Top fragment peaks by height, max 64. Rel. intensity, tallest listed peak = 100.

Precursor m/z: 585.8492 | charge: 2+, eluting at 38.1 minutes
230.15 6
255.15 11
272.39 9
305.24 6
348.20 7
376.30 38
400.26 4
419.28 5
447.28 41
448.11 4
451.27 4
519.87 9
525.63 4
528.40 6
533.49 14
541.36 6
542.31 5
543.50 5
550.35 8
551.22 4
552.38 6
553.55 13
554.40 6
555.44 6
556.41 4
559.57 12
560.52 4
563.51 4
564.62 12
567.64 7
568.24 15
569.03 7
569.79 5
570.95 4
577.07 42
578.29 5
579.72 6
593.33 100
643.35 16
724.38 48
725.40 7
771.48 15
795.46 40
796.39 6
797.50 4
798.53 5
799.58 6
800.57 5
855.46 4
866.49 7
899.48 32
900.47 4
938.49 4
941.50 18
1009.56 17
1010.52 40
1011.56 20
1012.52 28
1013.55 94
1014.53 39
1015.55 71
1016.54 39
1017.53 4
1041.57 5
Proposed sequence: [+304.2071]-AAPVQQPR (confidence 0.95)
PTMs: a TMTpro tag on the N-terminus
Molecular formula: C45[13C]7H88N14[15N]2O14
Bond coverage: 5 of 7
Source protein: Cyclin-A2 (CCNA2, P20248)
Species: Homo sapiens
Ion assignments:
mz,ion
400.26,y3
528.40,y4
724.38,y6
795.46,y7
376.30,b1
447.28,b2
643.35,b4
771.48,b5
899.48,b6
255.15,y2-17
348.20,a1
419.28,a2
577.07,prec-18^2
448.11,b2 isotope
725.40,y6 isotope
796.39,y7 isotope
900.47,b6 isotope

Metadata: The sample is from Homo sapiens. Sample conditions: strain: HEK293; material: streptavidin pulldown of cell lysate; extract: biotinylated proteins (BASU proximity labelling, streptavidin enrichment); mixed conditions: ZIKV sfRNA-BoxB or control RNA motif, Zika virus or mock infection. Proteins were digested with trypsin. The instrument was Q Exactive HF, and the fragmentation method was CID. The fragment scans are low resolution (about ±0.5 m/z).